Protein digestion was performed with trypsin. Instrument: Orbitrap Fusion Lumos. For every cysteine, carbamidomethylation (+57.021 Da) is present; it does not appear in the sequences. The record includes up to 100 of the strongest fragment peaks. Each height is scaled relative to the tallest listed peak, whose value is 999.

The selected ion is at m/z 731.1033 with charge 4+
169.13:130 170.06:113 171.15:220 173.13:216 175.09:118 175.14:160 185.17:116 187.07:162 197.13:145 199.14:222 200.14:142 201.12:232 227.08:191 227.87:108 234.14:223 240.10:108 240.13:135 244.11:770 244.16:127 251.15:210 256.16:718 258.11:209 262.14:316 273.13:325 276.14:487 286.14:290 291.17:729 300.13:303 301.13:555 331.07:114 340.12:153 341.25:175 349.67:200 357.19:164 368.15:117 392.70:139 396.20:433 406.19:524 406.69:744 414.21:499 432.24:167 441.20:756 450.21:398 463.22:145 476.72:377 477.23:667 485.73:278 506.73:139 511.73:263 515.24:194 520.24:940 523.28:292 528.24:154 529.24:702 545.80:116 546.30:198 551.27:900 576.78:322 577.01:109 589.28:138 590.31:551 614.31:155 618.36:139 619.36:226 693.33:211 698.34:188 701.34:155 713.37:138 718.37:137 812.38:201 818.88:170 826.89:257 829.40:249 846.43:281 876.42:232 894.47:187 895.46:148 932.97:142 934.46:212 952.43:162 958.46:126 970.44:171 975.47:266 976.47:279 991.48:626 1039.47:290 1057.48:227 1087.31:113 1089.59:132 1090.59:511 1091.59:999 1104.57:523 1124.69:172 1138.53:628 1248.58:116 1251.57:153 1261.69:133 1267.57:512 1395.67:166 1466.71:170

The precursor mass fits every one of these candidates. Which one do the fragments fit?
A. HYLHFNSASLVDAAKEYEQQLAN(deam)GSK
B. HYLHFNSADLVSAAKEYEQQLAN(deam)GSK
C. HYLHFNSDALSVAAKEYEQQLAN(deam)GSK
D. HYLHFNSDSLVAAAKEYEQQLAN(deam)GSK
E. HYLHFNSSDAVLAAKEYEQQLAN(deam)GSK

Answer: A (HYLHFNSASLVDAAKEYEQQLAN(deam)GSK). Number of matched b and y ions: 29 for A, 24 for B, 21 for C, 21 for D and 21 for E.

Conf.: 0.99
Fragment ions:
- 234.14: y2
- 291.17: y3
- 406.19: y4
- 477.23: y5
- 590.31: y6
- 718.37: y7
- 846.43: y8
- 975.47: y9
- 1138.53: y10
- 1267.57: y11
- 1395.67: y12
- 1466.71: y13
- 826.89: y15++
- 876.42: y16++
- 932.97: y17++
- 976.47: y18++
- 301.13: b2
- 414.21: b3
- 551.27: b4
- 276.14: b4++
- 698.34: b5
- 349.67: b5++
- 812.38: b6
- 406.69: b6++
- 450.21: b7++
- 970.44: b8
- 485.73: b8++
- 1057.48: b9
- 529.24: b9++
- 701.34: y7-NH3
- 829.40: y8-NH3
- 396.20: b3-H2O
- 441.20: b7-H2O++
- 952.43: b8-H2O
- 476.72: b8-H2O++
- 1039.47: b9-H2O
- 520.24: b9-H2O++
- 576.78: b10-H2O++
- 273.13: a2
- 523.28: a4
- 173.13: int SL-CO
- 187.07: int DA
- 200.14: int AK
- 201.12: int SL
- 240.10: int EQ-H2O
- 251.15: int LH
- 258.11: int EQ
- 286.14: int VDA